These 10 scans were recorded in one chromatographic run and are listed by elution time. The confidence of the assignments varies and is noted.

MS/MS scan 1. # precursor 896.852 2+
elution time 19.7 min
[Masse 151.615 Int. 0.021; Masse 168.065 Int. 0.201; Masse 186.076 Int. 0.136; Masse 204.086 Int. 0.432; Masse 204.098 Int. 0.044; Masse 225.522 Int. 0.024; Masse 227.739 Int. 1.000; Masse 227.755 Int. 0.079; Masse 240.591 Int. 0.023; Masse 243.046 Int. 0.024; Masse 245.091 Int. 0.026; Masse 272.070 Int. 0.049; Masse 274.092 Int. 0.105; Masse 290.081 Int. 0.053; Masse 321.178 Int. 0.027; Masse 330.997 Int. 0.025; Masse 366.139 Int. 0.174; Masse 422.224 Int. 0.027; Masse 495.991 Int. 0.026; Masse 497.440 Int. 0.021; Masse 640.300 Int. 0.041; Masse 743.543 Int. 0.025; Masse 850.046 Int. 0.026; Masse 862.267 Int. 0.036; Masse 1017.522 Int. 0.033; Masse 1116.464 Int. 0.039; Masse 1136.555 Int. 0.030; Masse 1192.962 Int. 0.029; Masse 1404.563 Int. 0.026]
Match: EC(+57.02)VC(+57.02)QTC(+57.02)SQSMTSSK
Assignment confidence: 90%
Modifications: carbamidomethylation on C2, carbamidomethylation on C4 and carbamidomethylation on C7
Elemental formula: C66H113N21O29S4
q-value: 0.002
Order not shown by the fragments: E1-C2, C4-Q5, T6-Q9, S10-M11, S13-K15
Fragment matches: 321.178: y3, 422.224: y4, 640.300: y6, 1116.464: y10, 1404.563: y12, 290.081: b2, 272.070: b2-H2O

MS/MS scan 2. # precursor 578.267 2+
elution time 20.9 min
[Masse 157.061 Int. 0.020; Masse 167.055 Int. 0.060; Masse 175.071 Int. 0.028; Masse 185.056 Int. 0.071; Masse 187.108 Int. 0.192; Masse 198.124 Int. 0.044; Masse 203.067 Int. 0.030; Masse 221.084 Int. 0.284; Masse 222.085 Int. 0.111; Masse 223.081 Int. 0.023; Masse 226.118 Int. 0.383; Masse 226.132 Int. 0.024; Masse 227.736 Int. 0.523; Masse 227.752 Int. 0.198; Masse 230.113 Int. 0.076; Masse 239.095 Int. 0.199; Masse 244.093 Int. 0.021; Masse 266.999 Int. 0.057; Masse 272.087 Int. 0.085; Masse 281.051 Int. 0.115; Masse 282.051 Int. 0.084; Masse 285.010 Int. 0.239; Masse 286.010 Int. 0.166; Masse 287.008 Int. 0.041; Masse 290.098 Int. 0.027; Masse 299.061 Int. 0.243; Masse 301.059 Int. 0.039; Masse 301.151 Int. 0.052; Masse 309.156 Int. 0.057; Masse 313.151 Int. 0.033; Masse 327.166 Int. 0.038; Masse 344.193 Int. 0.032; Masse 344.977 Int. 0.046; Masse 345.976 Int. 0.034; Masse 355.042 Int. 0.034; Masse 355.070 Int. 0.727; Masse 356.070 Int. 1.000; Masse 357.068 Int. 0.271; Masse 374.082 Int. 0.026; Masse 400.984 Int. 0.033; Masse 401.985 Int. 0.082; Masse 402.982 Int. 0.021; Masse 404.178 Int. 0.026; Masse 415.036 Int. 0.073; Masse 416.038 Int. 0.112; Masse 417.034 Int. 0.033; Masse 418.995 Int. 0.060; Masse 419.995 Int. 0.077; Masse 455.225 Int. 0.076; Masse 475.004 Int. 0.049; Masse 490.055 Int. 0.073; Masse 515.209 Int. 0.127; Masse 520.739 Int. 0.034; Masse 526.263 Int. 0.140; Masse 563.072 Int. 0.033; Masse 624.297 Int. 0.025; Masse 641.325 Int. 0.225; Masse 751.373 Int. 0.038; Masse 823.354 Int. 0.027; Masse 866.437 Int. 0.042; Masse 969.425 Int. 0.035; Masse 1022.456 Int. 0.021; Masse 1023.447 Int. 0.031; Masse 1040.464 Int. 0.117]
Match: N(+0.98)SSPQPQTQAP
Assignment confidence: 95%
Modifications: deamidation on N1
Elemental formula: C47H74N14O20
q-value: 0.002
Order not shown by the fragments: N1-S2, P4-Q5, P6-Q9
Fragment matches: 187.108: y2, 641.325: y6, 866.437: y8, 203.067: b2, 290.098: b3, 515.209: b5, 969.425: b9, 1040.464: b10, 526.263: y5-H2O, 624.297: y6-NH3, 751.373: y7-H2O, 185.056: b2-H2O, 272.087: b3-H2O, 823.354: b8-H2O, 1022.456: b10-H2O, 1023.447: b10-NH3, 175.071: a2

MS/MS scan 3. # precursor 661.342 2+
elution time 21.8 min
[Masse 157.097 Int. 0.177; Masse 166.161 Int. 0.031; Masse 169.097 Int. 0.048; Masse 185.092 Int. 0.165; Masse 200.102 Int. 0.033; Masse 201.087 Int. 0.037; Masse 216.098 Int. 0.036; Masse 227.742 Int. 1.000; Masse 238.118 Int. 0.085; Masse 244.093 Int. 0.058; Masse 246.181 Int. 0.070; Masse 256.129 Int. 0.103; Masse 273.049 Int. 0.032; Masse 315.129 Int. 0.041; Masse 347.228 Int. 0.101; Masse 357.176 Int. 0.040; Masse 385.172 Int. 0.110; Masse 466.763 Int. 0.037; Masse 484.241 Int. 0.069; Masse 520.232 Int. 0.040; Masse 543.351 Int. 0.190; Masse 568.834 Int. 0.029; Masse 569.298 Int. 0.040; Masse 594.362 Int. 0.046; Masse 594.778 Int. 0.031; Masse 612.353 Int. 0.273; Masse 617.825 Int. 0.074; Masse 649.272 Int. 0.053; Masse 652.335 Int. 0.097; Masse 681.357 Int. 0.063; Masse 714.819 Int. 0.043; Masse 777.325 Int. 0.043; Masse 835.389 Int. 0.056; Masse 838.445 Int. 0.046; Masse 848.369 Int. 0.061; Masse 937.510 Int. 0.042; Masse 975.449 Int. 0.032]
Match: SPAEVKS(+79.97)PVTVK
Assignment confidence: 98%
Modifications: phosphorylation on S7
Elemental formula: C55H97N14O21P
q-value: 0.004
Order not shown by the fragments: K6-S7, P8-V9, V11-K12
Fragment matches: 246.181: y2, 347.228: y3, 543.351: y5, 838.445: y7, 937.510: y8, 569.298: y10(2+), 617.825: y11(2+), 185.092: b2, 256.129: b3, 385.172: b4, 484.241: b5, 975.449: b9, 568.834: y11-H3PO4(2+), 238.118: b3-H2O, 681.357: b7-H3PO4, 157.097: a2, 357.176: a4, 612.353: precursor-H3PO4(2+), 652.335: precursor-H2O(2+), 169.097: internal PA, 201.087: internal AE

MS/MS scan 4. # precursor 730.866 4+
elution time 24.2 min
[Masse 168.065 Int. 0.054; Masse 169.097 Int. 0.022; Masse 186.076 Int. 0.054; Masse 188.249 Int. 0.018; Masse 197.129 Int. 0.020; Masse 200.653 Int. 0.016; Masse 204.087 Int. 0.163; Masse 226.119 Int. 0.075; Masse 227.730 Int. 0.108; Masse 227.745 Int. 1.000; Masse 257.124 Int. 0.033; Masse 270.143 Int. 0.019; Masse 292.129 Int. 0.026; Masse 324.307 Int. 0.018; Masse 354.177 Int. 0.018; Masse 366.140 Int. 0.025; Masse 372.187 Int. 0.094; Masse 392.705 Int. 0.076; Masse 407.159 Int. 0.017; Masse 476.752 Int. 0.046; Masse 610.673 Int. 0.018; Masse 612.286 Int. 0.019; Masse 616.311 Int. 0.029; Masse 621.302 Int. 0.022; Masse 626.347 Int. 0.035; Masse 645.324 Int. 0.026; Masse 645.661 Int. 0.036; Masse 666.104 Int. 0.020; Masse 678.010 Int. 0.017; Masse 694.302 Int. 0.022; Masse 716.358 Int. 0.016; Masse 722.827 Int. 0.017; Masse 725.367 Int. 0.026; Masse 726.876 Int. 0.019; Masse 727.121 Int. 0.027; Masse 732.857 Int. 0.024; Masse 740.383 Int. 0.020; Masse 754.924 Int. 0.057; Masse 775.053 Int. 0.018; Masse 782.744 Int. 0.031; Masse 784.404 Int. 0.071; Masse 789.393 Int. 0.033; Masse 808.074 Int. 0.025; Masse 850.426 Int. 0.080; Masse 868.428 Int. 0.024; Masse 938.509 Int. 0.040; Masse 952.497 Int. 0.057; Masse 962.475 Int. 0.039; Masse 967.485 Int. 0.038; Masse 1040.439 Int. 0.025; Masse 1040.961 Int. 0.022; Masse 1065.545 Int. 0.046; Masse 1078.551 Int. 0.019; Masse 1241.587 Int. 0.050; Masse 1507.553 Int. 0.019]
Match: RPTEQQQPQPHHIPTSAPVYQQPQQ
Assignment confidence: 90%
Modifications: none
Elemental formula: C127H194N40O40
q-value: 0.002
Order not shown by the fragments: R1-Q7, P8-H12, P14-A17, P18-V19, Y20-Q22, P23-Q25
Fragment matches: 372.187: y3, 868.428: b7, 732.857: b12(2+), 789.393: b13(2+), 967.485: b17(2+), 645.324: b17(3+), 1065.545: b19(2+), 850.426: b22(3+), 257.124: y2-H2O, 354.177: y3-H2O, 645.661: b17(3+)+i

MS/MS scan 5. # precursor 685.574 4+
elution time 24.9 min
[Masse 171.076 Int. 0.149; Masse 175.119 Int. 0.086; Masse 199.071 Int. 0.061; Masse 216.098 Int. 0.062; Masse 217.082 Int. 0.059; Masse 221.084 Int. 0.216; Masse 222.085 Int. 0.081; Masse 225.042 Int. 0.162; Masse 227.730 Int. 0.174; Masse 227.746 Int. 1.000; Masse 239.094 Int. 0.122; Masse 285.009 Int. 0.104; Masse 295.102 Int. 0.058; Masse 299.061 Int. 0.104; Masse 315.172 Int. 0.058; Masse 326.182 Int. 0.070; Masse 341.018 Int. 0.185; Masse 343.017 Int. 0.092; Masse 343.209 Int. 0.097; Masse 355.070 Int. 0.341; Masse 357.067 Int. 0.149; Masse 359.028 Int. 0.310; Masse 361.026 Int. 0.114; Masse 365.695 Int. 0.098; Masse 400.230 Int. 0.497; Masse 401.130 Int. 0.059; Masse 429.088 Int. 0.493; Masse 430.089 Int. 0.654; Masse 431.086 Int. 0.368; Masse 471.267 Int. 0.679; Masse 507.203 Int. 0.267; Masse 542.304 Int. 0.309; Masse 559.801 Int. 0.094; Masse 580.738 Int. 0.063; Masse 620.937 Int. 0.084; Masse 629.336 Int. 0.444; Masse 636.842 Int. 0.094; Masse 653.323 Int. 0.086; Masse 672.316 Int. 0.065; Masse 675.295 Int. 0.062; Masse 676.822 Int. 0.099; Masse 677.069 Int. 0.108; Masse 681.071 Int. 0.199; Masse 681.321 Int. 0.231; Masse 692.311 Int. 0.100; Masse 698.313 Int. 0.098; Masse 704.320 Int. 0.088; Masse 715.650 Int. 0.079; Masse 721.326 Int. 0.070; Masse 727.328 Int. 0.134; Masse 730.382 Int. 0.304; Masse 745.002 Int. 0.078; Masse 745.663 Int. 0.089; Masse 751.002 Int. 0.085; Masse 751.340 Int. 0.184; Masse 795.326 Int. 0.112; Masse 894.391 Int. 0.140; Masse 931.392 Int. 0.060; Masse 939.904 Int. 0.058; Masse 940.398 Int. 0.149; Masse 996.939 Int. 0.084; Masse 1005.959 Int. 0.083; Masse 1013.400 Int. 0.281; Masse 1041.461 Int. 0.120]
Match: QSSDSELMAQQHHATSTGLTSAAGPAR
Assignment confidence: 90%
Modifications: none
Elemental formula: C110H179N37O43S
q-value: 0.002
Order not shown by the fragments: Q1-S2, S3-L19, P25-A26
Fragment matches: 175.119: y1, 343.209: y3, 400.230: y4, 471.267: y5, 542.304: y6, 629.336: y7, 315.172: y7(2+), 730.382: y8, 365.695: y8(2+), 216.098: b2, 704.320: b20(3+), 326.182: y3-NH3, 199.071: b2-NH3, 401.130: b4-NH3, 939.904: b18-H2O(2+), 940.398: b18-NH3(2+), 996.939: b19-NH3(2+), 681.071: precursor-H2O(4+), 681.321: precursor-NH3(4+)

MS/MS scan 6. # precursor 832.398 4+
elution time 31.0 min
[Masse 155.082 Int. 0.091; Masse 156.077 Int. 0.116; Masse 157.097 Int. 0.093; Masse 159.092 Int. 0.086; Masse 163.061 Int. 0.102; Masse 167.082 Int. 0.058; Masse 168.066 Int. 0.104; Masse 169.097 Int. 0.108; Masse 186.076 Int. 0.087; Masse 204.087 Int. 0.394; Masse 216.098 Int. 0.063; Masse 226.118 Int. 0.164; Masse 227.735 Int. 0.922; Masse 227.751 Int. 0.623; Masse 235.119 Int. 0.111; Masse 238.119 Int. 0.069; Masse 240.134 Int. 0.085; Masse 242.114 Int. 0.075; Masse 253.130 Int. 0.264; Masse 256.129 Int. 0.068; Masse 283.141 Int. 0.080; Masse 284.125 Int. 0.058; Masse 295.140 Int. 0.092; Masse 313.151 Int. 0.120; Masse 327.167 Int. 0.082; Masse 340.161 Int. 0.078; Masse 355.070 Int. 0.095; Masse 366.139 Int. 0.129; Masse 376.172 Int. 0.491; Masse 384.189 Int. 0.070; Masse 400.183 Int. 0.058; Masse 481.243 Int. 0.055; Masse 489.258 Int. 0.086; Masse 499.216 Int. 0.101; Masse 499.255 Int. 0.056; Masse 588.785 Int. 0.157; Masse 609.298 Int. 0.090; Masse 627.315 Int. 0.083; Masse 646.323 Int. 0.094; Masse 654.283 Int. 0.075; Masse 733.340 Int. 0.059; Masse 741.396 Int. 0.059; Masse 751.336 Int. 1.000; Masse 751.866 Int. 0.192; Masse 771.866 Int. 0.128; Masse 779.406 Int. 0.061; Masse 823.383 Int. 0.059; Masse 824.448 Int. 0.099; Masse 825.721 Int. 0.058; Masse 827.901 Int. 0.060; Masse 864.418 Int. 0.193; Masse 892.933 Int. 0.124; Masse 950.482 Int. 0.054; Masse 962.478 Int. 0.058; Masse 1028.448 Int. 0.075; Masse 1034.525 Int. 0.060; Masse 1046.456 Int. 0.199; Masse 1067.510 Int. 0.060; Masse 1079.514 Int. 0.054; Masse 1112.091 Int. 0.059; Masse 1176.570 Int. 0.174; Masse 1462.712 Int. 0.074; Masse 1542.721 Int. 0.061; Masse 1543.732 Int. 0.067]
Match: GSPGSIQGTTC(+57.02)PGTQLGPQPAASPSQLPADQSPH
Assignment confidence: 90%
Modifications: carbamidomethylation on C11
Elemental formula: C139H220N42O51S
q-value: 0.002
Order not shown by the fragments: G1-P3, G4-I6, G8-C11, P12-L16, G17-Q19, P20-S23, S25-Q26, A29-Q31
Fragment matches: 156.077: y1, 253.130: y2, 340.161: y3, 654.283: y6, 751.336: y7, 376.172: y7(2+), 864.418: y8, 1079.514: y10, 1176.570: y11, 588.785: y11(2+), 751.866: y15(2+), 892.933: y18(2+), 242.114: b3, 499.255: b6, 627.315: b7, 1046.456: b11, 1542.721: b16, 235.119: y2-H2O, 481.243: b6-H2O, 609.298: b7-H2O, 1028.448: b11-H2O, 827.901: precursor-H2O(4+), 155.082: internal PG, 169.097: internal PA, 216.098: internal SQ, 226.118: internal PQ, 238.119: internal PGT-H2O, 240.134: internal PAA, 256.129: internal PGT, 283.141: internal GPQ, 284.125: internal PAD, 295.140: internal PSQ-H2O, 313.151: internal PSQ, 327.167: internal PAAS, 384.189: internal PGTQ, 400.183: internal SPSQ, 499.216: internal PADQS, 1543.732: b16+i

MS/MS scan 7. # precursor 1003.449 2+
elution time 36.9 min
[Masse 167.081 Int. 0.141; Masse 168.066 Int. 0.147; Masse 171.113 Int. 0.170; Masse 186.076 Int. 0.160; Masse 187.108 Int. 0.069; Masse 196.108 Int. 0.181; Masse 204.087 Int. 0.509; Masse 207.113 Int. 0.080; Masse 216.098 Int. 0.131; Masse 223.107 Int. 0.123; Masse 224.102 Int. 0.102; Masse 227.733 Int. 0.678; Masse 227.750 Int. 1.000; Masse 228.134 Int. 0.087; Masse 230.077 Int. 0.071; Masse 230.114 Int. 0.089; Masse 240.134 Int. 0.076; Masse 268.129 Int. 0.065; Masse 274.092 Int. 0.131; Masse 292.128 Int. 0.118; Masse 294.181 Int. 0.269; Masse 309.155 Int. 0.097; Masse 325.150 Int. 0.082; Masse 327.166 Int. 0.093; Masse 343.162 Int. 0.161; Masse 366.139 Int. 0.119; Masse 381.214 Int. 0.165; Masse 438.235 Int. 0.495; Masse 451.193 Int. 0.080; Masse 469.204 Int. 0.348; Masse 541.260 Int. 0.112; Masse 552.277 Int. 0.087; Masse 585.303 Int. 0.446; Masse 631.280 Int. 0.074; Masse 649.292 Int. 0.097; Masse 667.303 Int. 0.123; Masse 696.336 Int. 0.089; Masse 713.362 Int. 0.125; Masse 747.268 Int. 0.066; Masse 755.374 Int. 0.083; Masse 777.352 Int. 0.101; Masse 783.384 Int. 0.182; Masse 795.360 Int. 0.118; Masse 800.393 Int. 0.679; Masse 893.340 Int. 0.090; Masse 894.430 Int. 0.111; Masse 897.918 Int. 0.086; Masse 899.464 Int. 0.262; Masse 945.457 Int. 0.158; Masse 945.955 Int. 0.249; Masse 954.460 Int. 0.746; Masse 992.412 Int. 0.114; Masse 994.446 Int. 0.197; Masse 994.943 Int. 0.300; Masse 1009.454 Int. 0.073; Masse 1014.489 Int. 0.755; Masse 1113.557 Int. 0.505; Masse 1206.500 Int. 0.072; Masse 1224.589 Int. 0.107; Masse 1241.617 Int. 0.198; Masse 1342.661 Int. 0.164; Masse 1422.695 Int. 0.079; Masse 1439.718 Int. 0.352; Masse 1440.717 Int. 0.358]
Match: LGGDGS(+79.97)PTQVDVSQFGSFK
Assignment confidence: 98%
Modifications: phosphorylation on S6
Elemental formula: C84H129N22O33P
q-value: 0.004
Order not shown by the fragments: L1-G2, G5-S6, F18-K19
Fragment matches: 294.181: y2, 381.214: y3, 438.235: y4, 585.303: y5, 713.362: y6, 800.393: y7, 899.464: y8, 1014.489: y9, 1113.557: y10, 1241.617: y11, 1342.661: y12, 1439.718: y13, 171.113: b2, 228.134: b3, 343.162: b4, 893.340: b9, 992.412: b10, 1206.500: b12, 696.336: y6-NH3, 1224.589: y11-NH3, 1422.695: y13-NH3, 783.384: y15-H3PO4(2+), 897.918: y18-H3PO4(2+), 325.150: b4-H2O, 469.204: b6-H3PO4, 667.303: b8-H3PO4, 747.268: b8-H2O, 795.360: b9-H3PO4, 894.430: b10-H3PO4, 1009.454: b11-H3PO4, 954.460: precursor-H3PO4(2+), 994.446: precursor-H2O(2+), 994.943: precursor-NH3(2+), 187.108: internal VS, 216.098: internal SQ, 230.077: internal GGD, 230.114: internal TQ, 292.128: internal FGS, 309.155: internal PTQ-H2O, 327.166: internal PTQ, 541.260: internal PTQVD, 1440.717: y13+i

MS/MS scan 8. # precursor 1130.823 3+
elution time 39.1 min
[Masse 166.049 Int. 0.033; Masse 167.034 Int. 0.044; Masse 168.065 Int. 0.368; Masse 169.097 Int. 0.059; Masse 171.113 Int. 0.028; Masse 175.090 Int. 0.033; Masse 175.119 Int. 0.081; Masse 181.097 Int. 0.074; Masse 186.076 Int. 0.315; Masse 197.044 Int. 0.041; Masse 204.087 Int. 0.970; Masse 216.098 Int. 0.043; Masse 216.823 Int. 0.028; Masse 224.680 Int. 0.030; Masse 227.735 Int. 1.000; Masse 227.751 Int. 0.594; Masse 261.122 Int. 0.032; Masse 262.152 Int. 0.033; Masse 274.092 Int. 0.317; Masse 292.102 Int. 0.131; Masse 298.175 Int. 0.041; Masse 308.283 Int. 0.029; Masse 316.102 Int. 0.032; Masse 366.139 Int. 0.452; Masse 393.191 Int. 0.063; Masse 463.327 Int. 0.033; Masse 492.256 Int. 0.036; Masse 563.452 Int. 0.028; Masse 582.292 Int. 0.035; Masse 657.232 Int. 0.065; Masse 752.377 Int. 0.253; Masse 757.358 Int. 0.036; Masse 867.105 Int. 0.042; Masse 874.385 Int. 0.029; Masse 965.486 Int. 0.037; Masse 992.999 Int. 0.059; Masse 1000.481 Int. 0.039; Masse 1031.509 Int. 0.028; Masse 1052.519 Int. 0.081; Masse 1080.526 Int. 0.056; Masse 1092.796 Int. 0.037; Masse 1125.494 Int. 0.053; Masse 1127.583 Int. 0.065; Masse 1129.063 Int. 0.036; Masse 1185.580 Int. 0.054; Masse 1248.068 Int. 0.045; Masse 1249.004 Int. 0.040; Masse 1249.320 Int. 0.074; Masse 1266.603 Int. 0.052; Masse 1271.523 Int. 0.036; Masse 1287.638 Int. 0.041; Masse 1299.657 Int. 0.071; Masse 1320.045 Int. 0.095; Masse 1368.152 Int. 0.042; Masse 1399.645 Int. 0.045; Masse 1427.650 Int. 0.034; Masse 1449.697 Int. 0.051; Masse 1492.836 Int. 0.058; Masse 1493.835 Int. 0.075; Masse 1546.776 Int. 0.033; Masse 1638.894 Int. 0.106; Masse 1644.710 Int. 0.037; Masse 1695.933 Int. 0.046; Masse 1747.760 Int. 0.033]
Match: MASQSLMC(+57.02)GHQDVMVAGGMESMSNVPYVMSR
Assignment confidence: 90%
Modifications: carbamidomethylation on C8
Elemental formula: C137H224N40O46S7
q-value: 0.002
Order not shown by the fragments: M1-A16, G17-M19, E20-M22, N24-V25, P26-Y27
Fragment matches: 175.119: y1, 262.152: y2, 393.191: y3, 492.256: y4, 752.377: y6, 965.486: y8, 1052.519: y9, 1399.645: y12, 1644.710: y15, 1320.045: b25(2+), 175.090: a2

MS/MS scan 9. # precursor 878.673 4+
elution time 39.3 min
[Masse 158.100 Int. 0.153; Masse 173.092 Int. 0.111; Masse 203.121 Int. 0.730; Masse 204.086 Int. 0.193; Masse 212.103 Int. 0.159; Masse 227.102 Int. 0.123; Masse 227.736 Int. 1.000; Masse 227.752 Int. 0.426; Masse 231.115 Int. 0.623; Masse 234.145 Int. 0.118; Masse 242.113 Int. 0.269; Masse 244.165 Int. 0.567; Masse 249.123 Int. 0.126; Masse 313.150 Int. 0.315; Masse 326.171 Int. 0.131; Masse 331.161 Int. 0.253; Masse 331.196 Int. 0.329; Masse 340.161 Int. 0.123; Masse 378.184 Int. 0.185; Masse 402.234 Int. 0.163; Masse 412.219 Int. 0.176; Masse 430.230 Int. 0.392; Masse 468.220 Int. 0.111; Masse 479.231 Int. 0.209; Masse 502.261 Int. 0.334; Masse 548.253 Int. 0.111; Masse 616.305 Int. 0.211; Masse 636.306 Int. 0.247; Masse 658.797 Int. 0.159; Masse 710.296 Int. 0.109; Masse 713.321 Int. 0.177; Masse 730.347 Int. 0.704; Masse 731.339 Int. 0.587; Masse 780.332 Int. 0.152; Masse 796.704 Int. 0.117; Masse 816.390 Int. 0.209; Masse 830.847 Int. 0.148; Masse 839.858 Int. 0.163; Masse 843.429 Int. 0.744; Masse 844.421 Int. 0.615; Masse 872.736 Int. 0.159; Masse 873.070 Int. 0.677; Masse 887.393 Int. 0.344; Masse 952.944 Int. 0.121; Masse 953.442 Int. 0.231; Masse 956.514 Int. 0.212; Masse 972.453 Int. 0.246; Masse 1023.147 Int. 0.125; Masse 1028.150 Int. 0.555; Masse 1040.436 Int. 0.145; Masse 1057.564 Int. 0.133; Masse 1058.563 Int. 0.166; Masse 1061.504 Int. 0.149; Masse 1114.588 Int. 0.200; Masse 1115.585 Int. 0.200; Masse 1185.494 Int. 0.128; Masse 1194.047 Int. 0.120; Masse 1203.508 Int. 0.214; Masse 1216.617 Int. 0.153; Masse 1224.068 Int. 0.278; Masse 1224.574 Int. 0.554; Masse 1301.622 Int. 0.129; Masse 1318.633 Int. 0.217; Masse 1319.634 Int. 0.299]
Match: ATSAVPAPNQQPEVFC(+57.02)NQIFINNEWHDAVSK
Assignment confidence: 60%
Fragment matches: 234.145: y2, 730.347: y12(2+), 1061.504: y17(2+), 1224.068: y20(2+), 816.390: y20(3+), 1028.150: y26(3+), 173.092: b2, 331.161: b4, 430.230: b5, 953.442: y8-H2O, 242.113: b3-H2O, 313.150: b4-H2O, 412.219: b5-H2O, 402.234: a5, 326.171: internal PEV, 340.161: internal PNQ, 468.220: internal PNQQ, 636.306: internal PAPNQQ, 1224.574: y20(2+)+i

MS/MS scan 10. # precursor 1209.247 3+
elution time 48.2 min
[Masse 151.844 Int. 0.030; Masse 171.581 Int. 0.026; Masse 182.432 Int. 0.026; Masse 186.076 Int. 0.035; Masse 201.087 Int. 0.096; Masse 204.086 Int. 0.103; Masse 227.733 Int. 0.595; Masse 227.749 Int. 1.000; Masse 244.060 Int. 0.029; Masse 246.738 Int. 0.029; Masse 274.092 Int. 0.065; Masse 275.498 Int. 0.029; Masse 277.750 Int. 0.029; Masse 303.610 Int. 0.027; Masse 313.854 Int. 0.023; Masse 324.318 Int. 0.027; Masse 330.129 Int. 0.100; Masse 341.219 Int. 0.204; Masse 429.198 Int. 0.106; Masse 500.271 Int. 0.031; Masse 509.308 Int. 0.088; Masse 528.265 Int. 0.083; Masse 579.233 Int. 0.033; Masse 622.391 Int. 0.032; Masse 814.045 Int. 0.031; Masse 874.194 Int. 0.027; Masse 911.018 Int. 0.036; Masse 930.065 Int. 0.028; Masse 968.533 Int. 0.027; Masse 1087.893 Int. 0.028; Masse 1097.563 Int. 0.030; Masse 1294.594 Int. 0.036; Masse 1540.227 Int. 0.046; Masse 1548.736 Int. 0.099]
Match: AEEVVPPAMYQFSQYVC(+57.02)QQTGLEMSQLPAPPK via the M+2 peak
Assignment confidence: 90%
Modifications: carbamidomethylation on C17
Elemental formula: C161H247N39O50S3
Order not shown by the fragments: A1-E2, P6-L22, E23-Q26, P28-A29, P30-K32
Fragment matches: 341.219: y3, 509.308: y5, 622.391: y6, 1097.563: y10, 1548.736: y27(2+), 201.087: b2, 330.129: b3, 429.198: b4, 528.265: b5, 1540.227: y27-NH3(2+), 500.271: a5

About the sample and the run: Enzymatic digestion was performed using trypsin. Method used for fragmentation: HCD.